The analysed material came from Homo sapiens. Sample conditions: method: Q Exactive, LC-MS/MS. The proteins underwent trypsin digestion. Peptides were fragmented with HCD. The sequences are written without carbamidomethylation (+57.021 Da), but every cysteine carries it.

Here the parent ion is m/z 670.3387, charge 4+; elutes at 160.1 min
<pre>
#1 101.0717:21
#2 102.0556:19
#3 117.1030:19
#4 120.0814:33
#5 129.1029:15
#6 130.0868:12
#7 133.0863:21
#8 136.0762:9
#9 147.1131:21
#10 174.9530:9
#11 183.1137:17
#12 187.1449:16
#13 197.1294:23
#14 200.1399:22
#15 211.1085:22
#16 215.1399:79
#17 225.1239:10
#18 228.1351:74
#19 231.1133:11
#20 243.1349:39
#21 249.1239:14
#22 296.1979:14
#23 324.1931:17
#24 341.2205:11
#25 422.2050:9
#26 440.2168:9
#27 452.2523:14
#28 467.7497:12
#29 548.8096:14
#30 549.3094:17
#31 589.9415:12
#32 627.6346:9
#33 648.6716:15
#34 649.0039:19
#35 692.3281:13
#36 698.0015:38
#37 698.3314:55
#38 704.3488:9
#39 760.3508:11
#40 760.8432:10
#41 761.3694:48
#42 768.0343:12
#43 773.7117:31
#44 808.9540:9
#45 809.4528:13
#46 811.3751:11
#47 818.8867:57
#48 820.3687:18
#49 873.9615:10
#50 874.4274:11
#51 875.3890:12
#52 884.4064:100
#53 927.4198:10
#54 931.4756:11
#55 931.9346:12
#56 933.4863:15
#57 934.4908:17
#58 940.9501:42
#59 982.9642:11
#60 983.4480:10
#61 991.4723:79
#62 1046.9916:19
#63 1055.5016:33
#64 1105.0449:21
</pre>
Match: ELVQVQTLMDNMTLERERESEK
Estimated probability: 99%
Chemical formula: C110H188N32O41S2
From protein: Early endosome antigen 1 (EEA1, Q15075)
Protein's organism: Homo sapiens
Peak annotations: 101.0717 Q immonium; 102.0556 a1; 129.1029 y1-H2O; 130.0868 y1-NH3; 147.1131 y1; 200.1399 internal VQ-CO; 215.1399 a2; 225.1239 b2-H2O; 228.1351 internal VQ; 243.1349 b2; 324.1931 b3-H2O; 341.2205 internal LVQ; 452.2523 b4-H2O; 589.9415 y14+++; 627.6346 y15+++; 704.3488 y11++; 760.3508 y6-NH3; 761.3694 y12++; 818.8867 y13++; 884.4064 y14++; 931.9346 y15-H2O++; 933.4863 y7; 934.4908 y7 isotope; 940.9501 y15++; 982.9642 y16-NH3++; 991.4723 y16++; 1046.9916 y17-NH3++; 1055.5016 y17++; 1105.0449 y18++